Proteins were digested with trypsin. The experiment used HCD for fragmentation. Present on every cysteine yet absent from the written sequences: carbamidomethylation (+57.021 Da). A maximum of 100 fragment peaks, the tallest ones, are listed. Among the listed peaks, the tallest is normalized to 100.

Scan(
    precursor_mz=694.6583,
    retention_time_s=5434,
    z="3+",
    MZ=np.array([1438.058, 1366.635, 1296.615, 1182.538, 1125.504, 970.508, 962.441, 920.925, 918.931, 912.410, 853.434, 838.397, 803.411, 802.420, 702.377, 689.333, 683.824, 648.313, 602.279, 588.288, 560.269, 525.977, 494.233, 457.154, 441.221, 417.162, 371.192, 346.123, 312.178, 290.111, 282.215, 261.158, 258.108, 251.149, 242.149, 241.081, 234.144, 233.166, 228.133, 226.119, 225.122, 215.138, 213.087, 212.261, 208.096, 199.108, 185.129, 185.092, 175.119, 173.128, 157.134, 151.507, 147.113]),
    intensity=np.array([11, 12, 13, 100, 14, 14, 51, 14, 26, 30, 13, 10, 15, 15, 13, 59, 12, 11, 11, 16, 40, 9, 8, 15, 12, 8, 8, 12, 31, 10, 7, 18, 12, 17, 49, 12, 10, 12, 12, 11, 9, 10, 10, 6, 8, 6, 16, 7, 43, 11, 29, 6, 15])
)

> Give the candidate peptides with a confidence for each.
1. IQETEDAIGYCLTFEHR (prob. 99%)

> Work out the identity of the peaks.
157.134: internal AI-CO, 175.119: y1, 185.129: internal AI, 215.138: internal LT, 225.122: b2-NH3, 242.149: b2, 258.108: internal QE, 312.178: y2, 346.123: internal TED, 371.192: b3, 417.162: internal TEDA, 441.221: y3, 588.288: y4, 648.313: y10++, 683.824: y11++, 689.333: y5, 802.420: y6, 912.410: y15-NH3++, 920.925: y15++, 962.441: y7, 1125.504: y8, 1182.538: y9, 1366.635: y11